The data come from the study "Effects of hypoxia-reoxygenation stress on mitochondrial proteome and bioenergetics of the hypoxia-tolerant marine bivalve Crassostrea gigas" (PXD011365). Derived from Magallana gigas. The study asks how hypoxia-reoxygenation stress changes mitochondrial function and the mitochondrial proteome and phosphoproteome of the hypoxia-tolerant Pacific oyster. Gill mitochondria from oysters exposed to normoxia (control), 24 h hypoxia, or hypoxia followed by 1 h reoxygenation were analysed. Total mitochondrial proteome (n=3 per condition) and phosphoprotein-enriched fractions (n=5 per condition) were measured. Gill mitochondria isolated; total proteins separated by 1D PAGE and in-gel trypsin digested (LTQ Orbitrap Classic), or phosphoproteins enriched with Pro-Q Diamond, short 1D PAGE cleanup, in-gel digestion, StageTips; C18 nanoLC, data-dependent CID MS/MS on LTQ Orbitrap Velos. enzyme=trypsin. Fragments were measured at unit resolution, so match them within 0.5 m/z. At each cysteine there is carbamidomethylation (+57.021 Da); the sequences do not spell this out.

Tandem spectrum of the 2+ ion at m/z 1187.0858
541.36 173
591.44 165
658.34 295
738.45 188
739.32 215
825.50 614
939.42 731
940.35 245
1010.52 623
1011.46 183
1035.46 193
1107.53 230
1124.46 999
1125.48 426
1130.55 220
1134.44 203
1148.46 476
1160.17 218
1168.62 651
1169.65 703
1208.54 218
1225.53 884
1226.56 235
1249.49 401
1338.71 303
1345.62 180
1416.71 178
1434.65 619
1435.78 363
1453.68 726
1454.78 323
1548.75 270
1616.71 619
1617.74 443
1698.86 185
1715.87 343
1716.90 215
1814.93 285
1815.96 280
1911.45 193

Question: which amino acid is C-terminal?
That is lysine (K).

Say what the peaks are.
y(5) at 591.44, y(6) at 738.45, y(7) at 825.50, y(8) at 939.42, y(9) at 1010.52, y(10) at 1124.46, y(11) at 1225.53, y(12) at 1338.71, y(13) at 1453.68, y(14) at 1616.71, y(15) at 1715.87, y(16) at 1814.93, b(7) at 658.34, b(10) at 1035.46, b(11) at 1148.46, b(12) at 1249.49, b(14) at 1434.65, b(15) at 1548.75, y(10)-NH3 at 1107.53, y(11)-NH3 at 1208.54, y(15)-NH3 at 1698.86, b(6)-H2O at 541.36, b(8)-H2O at 739.32, b(11)-H2O at 1130.55, b(13)-H2O at 1345.62, b(14)-H2O at 1416.71, y(8) isotope at 940.35, y(9) isotope at 1011.46, y(10) isotope at 1125.48, y(11) isotope at 1226.56, b(14) isotope at 1435.78, y(13) isotope at 1454.78, y(14) isotope at 1617.74, y(15) isotope at 1716.90, y(16) isotope at 1815.96

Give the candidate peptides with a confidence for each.
DSSVAVVVYDITNANSFQQTSK
Chance of being right: 0.99
Other candidates: none

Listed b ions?
b7, b10, b11, b12, b14 and b15.

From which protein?
Ras-related protein Rab-6A (A0A8W8J054), residues 85 to 106 (shared; other genes: 8).